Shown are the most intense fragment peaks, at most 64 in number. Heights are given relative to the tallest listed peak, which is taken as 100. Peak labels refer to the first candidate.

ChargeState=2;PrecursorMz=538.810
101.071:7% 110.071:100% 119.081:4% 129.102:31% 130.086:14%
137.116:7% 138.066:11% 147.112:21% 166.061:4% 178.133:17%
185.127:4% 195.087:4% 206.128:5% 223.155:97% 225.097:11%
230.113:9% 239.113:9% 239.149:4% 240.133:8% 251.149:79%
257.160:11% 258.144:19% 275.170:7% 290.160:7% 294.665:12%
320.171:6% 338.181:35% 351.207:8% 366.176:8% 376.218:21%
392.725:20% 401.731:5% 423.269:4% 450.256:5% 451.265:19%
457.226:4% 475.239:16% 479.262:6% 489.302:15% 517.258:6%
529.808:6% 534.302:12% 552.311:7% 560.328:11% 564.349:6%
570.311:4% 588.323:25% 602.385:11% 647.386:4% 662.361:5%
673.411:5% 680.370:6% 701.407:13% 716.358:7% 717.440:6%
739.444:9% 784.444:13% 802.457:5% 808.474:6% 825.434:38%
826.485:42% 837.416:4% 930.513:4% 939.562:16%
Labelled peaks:
m/z 147.112: y1
m/z 275.170: y2
m/z 376.218: y3
m/z 489.302: y4
m/z 602.385: y5
m/z 739.444: y6
m/z 939.562: y8
m/z 251.149: b2
m/z 338.181: b3
m/z 475.239: b4
m/z 588.323: b5
m/z 294.665: b5^2
m/z 701.407: b6
m/z 351.207: b6^2
m/z 802.457: b7
m/z 401.731: b7^2
m/z 930.513: b8
m/z 129.102: y1-H2O
m/z 130.086: y1-NH3
m/z 257.160: y2-H2O
m/z 258.144: y2-NH3
m/z 320.171: b3-H2O
m/z 457.226: b4-H2O
m/z 570.311: b5-H2O
m/z 784.444: b7-H2O
m/z 392.725: b7-H2O^2
m/z 223.155: a2
m/z 560.328: a5
m/z 673.411: a6
m/z 529.808: precursor-H2O^2
m/z 225.097: SH internal
m/z 230.113: TQ internal
m/z 451.265: LSHL internal
m/z 101.071: Imm-Q
m/z 110.071: Imm-H
Proposed peptide: HLSHLLTQK (confidence 99%)
Molecular formula: C48H81N15O13 | Calculated mass: 1075.6138 Da | Intensity explained: 73% | Bonds covered: 8 of 8

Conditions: Sample species: Homo sapiens. Conditions of this sample: strain: HEK293; material: cells; extract: total proteome; method: SILAC labelling; fraction: 12. Proteolysis was carried out with trypsin. The fragments were produced by HCD.